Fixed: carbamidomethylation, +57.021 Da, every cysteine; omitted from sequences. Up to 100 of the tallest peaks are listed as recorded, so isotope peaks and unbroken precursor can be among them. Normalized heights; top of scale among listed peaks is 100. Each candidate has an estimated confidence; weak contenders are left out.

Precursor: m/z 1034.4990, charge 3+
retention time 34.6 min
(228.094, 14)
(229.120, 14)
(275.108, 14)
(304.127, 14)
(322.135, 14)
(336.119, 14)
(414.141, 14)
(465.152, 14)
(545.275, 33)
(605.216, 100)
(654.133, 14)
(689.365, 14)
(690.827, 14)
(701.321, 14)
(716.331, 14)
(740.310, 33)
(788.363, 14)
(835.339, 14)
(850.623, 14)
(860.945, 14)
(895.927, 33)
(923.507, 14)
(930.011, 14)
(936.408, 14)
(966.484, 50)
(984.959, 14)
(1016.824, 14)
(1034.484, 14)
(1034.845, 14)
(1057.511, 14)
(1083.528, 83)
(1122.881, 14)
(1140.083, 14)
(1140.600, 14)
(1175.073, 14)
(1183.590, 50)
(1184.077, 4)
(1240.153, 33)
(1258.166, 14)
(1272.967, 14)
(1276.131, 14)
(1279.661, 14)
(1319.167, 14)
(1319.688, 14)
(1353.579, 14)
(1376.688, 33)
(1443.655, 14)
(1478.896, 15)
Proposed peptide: [+42.0106]-SGYDSALSIFSPDGHVFQVEYASEAVKR (prob. 0.90)
Formula: C139H205N35O46
Intensity explained: 48%
Cleavages seen: 9 of 27
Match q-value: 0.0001
Annotation: int(VE) 229.120, a3 322.135, int(GYD) 336.119, b4 465.152, b6-H2O 605.216, y8 923.507, y17²⁺ 966.484, y19²⁺ 1083.528, y20²⁺ 1140.083, y21-NH3²⁺ 1175.073, y21²⁺ 1183.590, y22²⁺ 1240.153, y11 1279.661, y24²⁺ 1319.167, y25²⁺ 1376.688

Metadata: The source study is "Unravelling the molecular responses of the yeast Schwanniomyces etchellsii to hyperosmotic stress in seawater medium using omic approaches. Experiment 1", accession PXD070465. Sample details: organism: Schwanniomyces etchellsii; strain: CECT 11406; material: yeast cells. For digestion, trypsin was used. Spectrometer: TripleTOF 6600+.